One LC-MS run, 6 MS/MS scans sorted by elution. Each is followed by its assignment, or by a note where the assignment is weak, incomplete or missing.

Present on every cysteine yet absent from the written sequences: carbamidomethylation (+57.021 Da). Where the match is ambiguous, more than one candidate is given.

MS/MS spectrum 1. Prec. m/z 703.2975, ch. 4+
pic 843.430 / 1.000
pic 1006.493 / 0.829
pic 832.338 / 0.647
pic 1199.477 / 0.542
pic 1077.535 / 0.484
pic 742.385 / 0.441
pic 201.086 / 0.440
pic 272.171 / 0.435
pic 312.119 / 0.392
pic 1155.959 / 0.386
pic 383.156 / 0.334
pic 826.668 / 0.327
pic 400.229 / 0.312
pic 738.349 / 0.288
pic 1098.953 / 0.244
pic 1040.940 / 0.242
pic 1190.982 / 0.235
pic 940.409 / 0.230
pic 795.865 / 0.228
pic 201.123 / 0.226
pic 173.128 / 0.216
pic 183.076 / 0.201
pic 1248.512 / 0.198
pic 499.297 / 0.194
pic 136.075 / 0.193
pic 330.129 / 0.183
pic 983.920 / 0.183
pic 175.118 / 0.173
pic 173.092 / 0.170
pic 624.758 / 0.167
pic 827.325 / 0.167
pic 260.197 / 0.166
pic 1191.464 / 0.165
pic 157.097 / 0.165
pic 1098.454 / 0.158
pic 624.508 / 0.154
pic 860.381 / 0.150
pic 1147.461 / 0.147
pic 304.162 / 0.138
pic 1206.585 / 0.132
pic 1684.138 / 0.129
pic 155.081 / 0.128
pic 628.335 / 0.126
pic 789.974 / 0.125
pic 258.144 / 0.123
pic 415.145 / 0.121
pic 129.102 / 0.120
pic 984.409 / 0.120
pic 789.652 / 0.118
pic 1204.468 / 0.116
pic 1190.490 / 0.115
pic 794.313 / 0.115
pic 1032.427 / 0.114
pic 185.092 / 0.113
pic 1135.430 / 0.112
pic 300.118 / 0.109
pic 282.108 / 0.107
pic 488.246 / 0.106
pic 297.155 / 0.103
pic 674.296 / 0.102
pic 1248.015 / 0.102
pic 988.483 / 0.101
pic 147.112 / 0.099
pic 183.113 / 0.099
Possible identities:
1. ISNPSDDNSCEDLEEERREEEEK picked at isotope +1 (high, 99%)
PTMs: only the fixed ones | Molecular formula: C109H173N33O52S | Theoretical neutral mass: 2808.1628 Da | Cleavages seen: 13 of 22 | Protein's organism: Homo sapiens | Order not shown by the fragments: I1-S2, L13-E16, R17-E22
Assignments: 129.102 y1-H2O, 147.112 y1, 173.128 a2, 183.113 b2-H2O, 201.123 b2, 258.144 y2-H2O, 282.108 int. PSD-H2O, 297.155 b3-H2O, 300.118 int. PSD, 415.145 int. PSDD, 488.246 y7²⁺, 624.508 y20⁴⁺, 624.758 y20⁴⁺ iso1, 738.349 y11²⁺, 795.865 y12²⁺, 832.338 y20³⁺, 860.381 y13²⁺, 940.409 y14²⁺, 983.920 y15²⁺, 1032.427 y16-NH3²⁺, 1040.940 y16²⁺, 1098.454 y17²⁺, 1098.953 y17²⁺ iso1, 1147.461 y18-NH3²⁺, 1155.959 y18²⁺, 1190.490 y19-H2O²⁺, 1190.982 y19-NH3²⁺, 1199.477 y19²⁺, 1248.015 y20²⁺, 1248.512 y20²⁺ iso1

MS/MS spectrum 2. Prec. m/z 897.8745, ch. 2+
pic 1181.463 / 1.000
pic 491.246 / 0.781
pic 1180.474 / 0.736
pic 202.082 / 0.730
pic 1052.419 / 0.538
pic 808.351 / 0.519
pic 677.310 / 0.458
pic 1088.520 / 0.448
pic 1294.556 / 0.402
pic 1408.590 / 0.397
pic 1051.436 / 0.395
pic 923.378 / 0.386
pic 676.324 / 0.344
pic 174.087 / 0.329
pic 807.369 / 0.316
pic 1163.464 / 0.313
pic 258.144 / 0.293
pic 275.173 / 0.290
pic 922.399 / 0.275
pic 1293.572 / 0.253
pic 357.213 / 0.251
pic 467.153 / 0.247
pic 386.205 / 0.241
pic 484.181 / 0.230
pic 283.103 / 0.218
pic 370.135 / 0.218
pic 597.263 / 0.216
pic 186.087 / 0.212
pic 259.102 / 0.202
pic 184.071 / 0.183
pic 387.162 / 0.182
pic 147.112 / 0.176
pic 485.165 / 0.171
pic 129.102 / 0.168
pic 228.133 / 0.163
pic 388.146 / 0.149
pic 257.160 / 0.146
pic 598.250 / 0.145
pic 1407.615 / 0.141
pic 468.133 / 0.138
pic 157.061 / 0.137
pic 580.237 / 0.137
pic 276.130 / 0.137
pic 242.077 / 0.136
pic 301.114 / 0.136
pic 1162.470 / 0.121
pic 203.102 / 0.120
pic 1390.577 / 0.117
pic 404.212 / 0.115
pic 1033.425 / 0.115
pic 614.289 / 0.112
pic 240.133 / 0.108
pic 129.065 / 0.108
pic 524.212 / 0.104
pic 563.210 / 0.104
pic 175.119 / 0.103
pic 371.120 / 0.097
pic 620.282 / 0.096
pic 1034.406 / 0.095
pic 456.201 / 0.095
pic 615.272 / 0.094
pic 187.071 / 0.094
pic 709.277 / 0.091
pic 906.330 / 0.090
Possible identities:
1. NSGQ(deam)NLEEDMGQSEQK (medium, 65%)
2. NSGQNLEEDMGQ(deam)SEQK (very low, 15%)
3. NSGQN(deam)LEEDMGQSEQK (very low, 15%)
The doubt is over which residue is modified.
Protein's organism: Homo sapiens
Assignments (top candidate): 129.102 y1-H2O, 147.112 y1, 174.087 a2, 184.071 b2-H2O, 186.087 int. GQ, 187.071 int. GQ(deam), 202.082 b2, 228.133 int. NL, 242.077 b3-NH3, 257.160 y2-H2O, 258.144 y2-NH3, 259.102 b3, 275.173 y2, 301.114 int. GQ(deam)N, 370.135 b4-H2O, 371.120 b4-NH3, 386.205 y3-H2O, 388.146 b4, 404.212 y3, 484.181 b5-H2O, 485.165 b5-NH3, 491.246 y4, 597.263 b6-H2O, 598.250 b6-NH3, 615.272 b6, 676.324 y6, 807.369 y7, 922.399 y8, 1033.425 y9-H2O, 1034.406 y9-NH3, 1051.436 y9, 1162.470 y10-H2O, 1180.474 y10, 1293.572 y11, 1390.577 y12-NH3, 1407.615 y12

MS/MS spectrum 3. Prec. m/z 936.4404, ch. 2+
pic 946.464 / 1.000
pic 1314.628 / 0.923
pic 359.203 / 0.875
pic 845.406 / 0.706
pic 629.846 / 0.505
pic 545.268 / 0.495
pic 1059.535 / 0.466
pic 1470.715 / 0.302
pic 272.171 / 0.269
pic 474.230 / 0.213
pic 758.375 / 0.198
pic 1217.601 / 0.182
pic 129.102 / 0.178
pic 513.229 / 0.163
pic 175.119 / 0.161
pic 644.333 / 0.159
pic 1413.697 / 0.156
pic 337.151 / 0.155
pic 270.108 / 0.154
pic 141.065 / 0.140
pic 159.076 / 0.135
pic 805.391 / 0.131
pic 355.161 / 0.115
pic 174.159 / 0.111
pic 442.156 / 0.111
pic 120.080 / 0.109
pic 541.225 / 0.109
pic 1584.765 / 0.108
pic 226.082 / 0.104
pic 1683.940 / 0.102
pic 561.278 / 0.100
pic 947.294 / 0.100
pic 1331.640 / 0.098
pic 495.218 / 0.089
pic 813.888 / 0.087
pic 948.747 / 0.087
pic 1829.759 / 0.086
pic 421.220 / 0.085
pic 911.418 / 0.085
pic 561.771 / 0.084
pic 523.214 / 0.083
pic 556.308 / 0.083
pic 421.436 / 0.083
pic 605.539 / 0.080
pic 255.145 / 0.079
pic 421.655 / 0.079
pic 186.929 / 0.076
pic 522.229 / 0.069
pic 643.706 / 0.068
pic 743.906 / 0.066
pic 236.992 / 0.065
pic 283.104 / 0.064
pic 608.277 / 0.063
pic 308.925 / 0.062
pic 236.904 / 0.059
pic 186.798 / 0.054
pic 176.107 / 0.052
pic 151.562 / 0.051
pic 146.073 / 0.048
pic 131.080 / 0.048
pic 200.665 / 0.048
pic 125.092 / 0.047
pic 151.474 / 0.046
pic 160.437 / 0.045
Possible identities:
1. GTENGVN(-nh3)GTLTSNVADSPR (medium, 65%)
2. something else (very low, 35%)
Assignments: 131.080 a2, 141.065 b2-H2O, 159.076 b2, 175.119 y1, 255.145 y2-NH3, 270.108 b3-H2O, 272.171 y2, 355.161 int. VN(-nh3)GT, 359.203 y3, 442.156 b5-NH3, 474.230 y4, 541.225 b6-NH3, 545.268 y5, 644.333 y6, 758.375 y7, 845.406 y8, 946.464 y9, 1059.535 y10, 1217.601 y12, 1314.628 y13, 1413.697 y14, 1470.715 y15, 1584.765 y16

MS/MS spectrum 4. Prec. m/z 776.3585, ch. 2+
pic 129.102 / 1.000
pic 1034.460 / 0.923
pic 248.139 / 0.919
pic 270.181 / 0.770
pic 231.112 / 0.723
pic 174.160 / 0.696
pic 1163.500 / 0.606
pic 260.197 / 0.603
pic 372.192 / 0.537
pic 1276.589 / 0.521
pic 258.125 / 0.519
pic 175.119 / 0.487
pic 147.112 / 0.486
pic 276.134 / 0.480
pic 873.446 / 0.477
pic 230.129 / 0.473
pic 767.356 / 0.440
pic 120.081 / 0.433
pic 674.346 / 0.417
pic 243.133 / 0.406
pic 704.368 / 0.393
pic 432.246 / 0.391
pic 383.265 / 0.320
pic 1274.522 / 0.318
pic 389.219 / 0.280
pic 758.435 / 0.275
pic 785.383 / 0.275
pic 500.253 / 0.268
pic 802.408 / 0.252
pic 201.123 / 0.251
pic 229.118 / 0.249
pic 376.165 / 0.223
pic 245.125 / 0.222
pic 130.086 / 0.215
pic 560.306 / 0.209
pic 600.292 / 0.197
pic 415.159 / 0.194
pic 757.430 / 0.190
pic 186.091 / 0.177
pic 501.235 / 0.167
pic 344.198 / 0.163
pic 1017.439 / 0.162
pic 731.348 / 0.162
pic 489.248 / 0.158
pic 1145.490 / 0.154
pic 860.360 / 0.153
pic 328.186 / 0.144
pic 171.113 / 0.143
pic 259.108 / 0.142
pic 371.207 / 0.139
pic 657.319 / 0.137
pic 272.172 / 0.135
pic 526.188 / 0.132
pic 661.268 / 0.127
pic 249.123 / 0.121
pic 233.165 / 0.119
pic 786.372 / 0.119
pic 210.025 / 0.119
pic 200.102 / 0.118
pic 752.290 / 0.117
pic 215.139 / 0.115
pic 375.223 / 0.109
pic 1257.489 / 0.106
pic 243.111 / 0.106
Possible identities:
1. QFLECAQ(deam)NQGDIK (low, 55%)
2. something else (low, 45%)
Assignments: 120.081 imm. F, 129.102 y1-H2O, 130.086 y1-NH3, 147.112 y1, 201.123 int. DI-CO, 215.139 int. LE-CO, 229.118 int. DI, 243.111 int. NQ, 243.133 int. LE, 248.139 a2, 258.125 b2-H2O, 259.108 b2-NH3, 260.197 y2, 276.134 b2, 371.207 b3-H2O, 372.192 b3-NH3, 375.223 y3, 389.219 b3, 415.159 int. NQGD, 432.246 y4, 500.253 b4-H2O, 501.235 b4-NH3, 560.306 y5, 657.319 y6-NH3, 661.268 b5-NH3, 674.346 y6, 767.356 p-H2O²⁺, 785.383 y7-H2O, 786.372 y7-NH3, 860.360 b7-H2O, 1017.439 y9-NH3, 1034.460 y9, 1145.490 y10-H2O, 1163.500 y10, 1274.522 b11-H2O, 1276.589 y11

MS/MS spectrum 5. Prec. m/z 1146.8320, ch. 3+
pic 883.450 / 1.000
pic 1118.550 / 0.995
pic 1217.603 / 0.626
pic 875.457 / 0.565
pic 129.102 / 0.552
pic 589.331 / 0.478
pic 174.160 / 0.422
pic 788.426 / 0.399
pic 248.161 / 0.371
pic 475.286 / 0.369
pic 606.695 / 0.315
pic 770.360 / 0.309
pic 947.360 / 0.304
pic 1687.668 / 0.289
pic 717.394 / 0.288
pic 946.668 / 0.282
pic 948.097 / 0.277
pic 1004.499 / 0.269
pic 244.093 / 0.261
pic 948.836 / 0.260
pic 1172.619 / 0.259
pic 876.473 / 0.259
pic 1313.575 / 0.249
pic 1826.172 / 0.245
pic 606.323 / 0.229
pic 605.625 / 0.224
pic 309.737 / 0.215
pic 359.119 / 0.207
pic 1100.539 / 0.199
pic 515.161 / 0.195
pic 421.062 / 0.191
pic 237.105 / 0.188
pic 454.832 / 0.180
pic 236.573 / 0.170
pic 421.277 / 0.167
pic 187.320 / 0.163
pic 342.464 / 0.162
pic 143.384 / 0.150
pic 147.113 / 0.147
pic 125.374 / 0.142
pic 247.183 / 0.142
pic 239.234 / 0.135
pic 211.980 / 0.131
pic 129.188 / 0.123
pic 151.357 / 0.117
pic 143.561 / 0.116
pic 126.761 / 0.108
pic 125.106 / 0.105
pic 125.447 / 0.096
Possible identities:
1. KPDSENVLGEDESSDDQDMEVNESAQNNLTK picked at isotope +1 (fairly high, 90%)
PTMs: none | Molecular formula: C136H217N39O63S | Theoretical neutral mass: 3436.4696 Da | Cleavages seen: 13 of 30 | Protein's organism: Homo sapiens | Order not shown by the fragments: K1-V7, G9-E12, S13-E20, N28-L29
Assignments: 129.102 y1-H2O, 147.113 y1, 244.093 int. EN, 248.161 y2, 359.119 int. DDQ, 475.286 y4, 589.331 y5, 717.394 y6, 770.360 b7, 788.426 y7, 875.457 y8, 883.450 b8, 1004.499 y9, 1100.539 y10-H2O, 1118.550 y10, 1217.603 y11, 1313.575 b12

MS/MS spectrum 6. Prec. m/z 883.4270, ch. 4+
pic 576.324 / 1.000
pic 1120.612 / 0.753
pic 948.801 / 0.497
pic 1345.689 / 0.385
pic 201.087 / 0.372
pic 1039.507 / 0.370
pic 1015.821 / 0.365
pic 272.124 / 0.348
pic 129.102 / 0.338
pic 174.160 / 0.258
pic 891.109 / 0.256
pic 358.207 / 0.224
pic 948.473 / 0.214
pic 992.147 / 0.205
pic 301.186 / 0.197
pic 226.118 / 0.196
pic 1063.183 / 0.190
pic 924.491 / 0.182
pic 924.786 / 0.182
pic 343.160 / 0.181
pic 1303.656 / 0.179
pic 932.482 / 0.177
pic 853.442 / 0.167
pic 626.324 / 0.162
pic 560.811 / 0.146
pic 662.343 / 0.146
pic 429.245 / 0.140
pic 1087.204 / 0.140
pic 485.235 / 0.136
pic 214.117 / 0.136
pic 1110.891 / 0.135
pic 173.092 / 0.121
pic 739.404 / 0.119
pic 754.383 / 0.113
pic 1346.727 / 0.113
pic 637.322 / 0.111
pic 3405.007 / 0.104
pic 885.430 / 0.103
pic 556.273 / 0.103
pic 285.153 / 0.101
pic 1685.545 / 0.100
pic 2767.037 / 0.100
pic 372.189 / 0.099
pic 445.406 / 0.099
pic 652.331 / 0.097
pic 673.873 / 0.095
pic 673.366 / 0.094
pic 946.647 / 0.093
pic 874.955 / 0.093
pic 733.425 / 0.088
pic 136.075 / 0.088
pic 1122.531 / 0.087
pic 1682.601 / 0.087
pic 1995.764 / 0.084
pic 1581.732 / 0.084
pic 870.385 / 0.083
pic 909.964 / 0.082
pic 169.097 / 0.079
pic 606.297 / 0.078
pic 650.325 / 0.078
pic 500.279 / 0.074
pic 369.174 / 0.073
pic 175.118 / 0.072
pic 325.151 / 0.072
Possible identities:
1. AEAAAAAMATPARPGEAEDAAERPLQDEPAAAAGPGK picked at isotope +1 (very low, 25%)
2. AEAAAAAMATPARPGEAEDAAERPLQ(deam)DEPAAAAGPGK (very low, 10%)
3. something else (medium, 65%)
Assignments (top candidate): 129.102 y1-H2O, 173.092 a2, 201.087 b2, 214.117 int. AAA, 226.118 int. AGP, 272.124 b3, 285.153 int. AAAA, 301.186 y3, 325.151 b4-H2O, 343.160 b4, 358.207 y4, 369.174 int. EPAA, 429.245 y5, 485.235 b6, 500.279 y6, 556.273 b7, 652.331 y14-H2O²⁺, 739.404 y9, 874.955 y18²⁺, 891.109 y27³⁺, 924.786 y28³⁺, 948.473 y29³⁺, 948.801 y29³⁺ iso1, 992.147 y30³⁺, 1015.821 y31³⁺, 1039.507 y32³⁺, 1063.183 y33³⁺, 1303.656 y14-H2O

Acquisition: Derived from Homo sapiens. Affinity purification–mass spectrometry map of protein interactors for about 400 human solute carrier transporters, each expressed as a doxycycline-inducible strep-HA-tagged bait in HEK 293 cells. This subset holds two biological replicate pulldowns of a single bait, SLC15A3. The sample: strain: HEK 293 Jump In T-REx; material: cells; genotype: overexpression of strep-HA-tagged SLC15A3; treatment: doxycycline induction; dose: 1 µg/mL doxycycline; time: 24 h induction; medium: high-glucose DMEM with 10% FBS; extract: StrepTactin affinity purification. Digestion of the proteins employed trypsin. The instrument was Q Exactive, and the fragmentation method was HCD.